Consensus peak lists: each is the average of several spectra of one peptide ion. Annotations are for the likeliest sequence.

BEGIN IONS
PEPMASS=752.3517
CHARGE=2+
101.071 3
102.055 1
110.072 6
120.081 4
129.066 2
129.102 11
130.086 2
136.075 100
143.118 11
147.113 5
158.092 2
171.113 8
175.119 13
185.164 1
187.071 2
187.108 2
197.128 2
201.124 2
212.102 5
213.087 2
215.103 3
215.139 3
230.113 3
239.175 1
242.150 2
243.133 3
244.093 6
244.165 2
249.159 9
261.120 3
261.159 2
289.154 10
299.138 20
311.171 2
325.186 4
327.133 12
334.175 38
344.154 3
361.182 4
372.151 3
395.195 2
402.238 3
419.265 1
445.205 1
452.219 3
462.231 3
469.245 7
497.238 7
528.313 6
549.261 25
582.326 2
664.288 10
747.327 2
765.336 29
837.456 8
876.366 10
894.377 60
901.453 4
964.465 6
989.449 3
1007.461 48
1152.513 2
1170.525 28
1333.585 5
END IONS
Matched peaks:
y1: 175.119
y3: 361.182
y4: 462.231
y5: 549.261
y6: 664.288
y7: 765.336
y8: 894.377
y9: 1007.461
y10: 1170.525
y11: 1333.585
b2: 171.113
b3: 334.175
b4: 497.238
y1-NH3: 158.092
y3-NH3: 344.154
y4-NH3: 445.205
y7-H2O: 747.327
y8-H2O: 876.366
y9-H2O: 989.449
y10-H2O: 1152.513
a2: 143.118
a4: 469.245
internal GE: 187.071
internal IE-CO: 215.139
internal IE: 243.133
internal YY-CO: 299.138
internal YY: 327.133
immonium E: 102.055
immonium Y: 136.075
Peptide call: GLYYIETDSTGER [99%]
PTMs: none; Monoisotopic mass: 1502.6889 Da; Intensity explained: 78%; Protein: 2-dehydro-3-deoxygluconokinase (kdgK, P37647); Protein positions: 86-98

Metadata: Sampled organism(s): Escherichia coli. Fragmentation = HCD.